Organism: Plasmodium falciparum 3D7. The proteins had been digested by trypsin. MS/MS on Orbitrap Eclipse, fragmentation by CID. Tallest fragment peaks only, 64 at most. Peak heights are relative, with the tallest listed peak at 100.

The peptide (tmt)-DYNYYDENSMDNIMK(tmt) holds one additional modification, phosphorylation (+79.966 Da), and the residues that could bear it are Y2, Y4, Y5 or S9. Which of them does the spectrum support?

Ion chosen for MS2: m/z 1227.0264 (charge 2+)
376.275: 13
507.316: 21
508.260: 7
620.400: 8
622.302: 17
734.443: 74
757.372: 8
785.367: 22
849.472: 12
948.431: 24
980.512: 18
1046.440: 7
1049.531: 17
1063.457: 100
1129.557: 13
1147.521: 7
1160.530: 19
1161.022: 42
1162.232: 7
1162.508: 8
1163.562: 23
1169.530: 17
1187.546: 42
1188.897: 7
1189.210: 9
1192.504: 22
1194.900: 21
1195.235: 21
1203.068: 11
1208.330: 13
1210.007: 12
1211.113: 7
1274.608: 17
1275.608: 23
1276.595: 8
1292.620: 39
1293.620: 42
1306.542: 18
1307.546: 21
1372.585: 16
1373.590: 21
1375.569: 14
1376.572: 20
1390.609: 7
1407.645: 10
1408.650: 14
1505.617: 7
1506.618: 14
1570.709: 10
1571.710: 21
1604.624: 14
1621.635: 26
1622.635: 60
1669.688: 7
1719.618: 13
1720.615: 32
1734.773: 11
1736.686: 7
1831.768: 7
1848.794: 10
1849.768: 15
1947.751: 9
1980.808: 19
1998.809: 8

Position of the modification: S9. Written out: (tmt)-DYNYYDENS(ph)MDNIMK(tmt). S9, not Y5, is consistent with b5 at 948.431, b6 at 1063.457 and b7 at 1192.504. The observation of b5 at 948.431, b6 at 1063.457 and b7 at 1192.504 is consistent with S9 and inconsistent with Y4. With the modification on S9 there is a fit to b5 at 948.431, b6 at 1063.457 and b7 at 1192.504; with it on Y2 there is not.

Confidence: high
Fragment matches: [(376.275, "y1 +K(tmt)"), (507.316, "y2 +M"), (620.400, "y3 +I"), (734.443, "y4 +N"), (849.472, "y5 +D"), (980.512, "y6 +M"), (1505.617, "y10"), (508.260, "b2 +(tmt)-DY"), (622.302, "b3 +N"), (785.367, "b4 +Y"), (948.431, "b5 +Y"), (1063.457, "b6 +D"), (1192.504, "b7 +E"), (1306.542, "b8 +N"), (1719.618, "b11 +S(ph)MD"), (1049.531, "y7-H3PO4"), (1292.620, "y9-H3PO4"), (1372.585, "y9-H2O"), (1407.645, "y10-H3PO4"), (1570.709, "y11-H3PO4"), (1046.440, "b6-NH3"), (1375.569, "b9-H3PO4"), (1506.618, "b10-H3PO4"), (1621.635, "b11-H3PO4"), (757.372, "a4"), (1293.620, "y9-H3PO4 M+1"), (1307.546, "b8 M+1"), (1373.590, "y9-H2O M+1"), (1376.572, "b9-H3PO4 M+1"), (1408.650, "y10-H3PO4 M+1")]